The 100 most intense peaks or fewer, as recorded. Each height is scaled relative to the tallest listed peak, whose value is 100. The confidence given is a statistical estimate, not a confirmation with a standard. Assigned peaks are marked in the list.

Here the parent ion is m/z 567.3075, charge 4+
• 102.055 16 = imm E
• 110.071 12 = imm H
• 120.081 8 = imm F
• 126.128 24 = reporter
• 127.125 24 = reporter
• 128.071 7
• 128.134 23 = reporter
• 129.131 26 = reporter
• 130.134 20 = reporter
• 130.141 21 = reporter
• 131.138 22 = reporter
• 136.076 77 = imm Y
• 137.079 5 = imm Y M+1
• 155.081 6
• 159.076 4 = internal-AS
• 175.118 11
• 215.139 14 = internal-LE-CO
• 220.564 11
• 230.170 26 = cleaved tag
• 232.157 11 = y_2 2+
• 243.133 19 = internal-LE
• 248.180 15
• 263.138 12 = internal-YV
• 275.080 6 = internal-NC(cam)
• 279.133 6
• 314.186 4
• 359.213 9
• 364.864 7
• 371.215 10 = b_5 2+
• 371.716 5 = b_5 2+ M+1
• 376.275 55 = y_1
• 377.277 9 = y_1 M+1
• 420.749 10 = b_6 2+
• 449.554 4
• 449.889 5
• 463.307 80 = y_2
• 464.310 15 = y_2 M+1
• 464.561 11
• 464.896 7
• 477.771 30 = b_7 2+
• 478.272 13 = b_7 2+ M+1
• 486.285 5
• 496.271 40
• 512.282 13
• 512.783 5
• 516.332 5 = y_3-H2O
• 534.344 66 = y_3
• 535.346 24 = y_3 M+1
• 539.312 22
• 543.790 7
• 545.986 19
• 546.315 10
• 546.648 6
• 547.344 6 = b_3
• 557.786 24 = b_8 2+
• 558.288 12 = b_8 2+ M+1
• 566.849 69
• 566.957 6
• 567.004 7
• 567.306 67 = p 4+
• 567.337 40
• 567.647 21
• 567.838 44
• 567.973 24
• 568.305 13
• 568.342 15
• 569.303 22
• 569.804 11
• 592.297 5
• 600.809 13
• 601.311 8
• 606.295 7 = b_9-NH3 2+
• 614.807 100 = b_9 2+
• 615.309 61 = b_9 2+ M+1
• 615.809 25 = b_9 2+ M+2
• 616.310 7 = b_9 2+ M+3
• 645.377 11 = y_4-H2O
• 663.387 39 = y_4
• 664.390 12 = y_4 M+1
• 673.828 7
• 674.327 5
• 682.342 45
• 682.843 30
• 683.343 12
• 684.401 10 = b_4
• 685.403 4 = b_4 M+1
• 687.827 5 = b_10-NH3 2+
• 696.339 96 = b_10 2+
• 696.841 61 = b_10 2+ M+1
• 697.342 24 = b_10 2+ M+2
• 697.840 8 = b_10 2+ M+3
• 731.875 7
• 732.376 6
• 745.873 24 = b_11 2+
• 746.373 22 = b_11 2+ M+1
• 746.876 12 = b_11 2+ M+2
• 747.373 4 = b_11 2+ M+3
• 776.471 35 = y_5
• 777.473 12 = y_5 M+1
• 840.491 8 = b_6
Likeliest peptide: (tmt)-GLFHGVNC(cam)NYVLEASK(tmt)
Posterior probability: 0.99
Calculated mass: 2265.1982 Da | Precursor mass error: +1.2 ppm | Bonds covered: 13 of 15 | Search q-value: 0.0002 | Stretches of unproven order: G1-F3

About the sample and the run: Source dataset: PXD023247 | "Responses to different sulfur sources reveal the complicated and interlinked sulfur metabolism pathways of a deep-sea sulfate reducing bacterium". The specimen is from Oceanidesulfovibrio marinus. Recorded for this sample: run type: fraction series; strain: CS1; material: cells. Enzyme: trypsin. Fragmentation: HCD; instrument: Q Exactive Plus.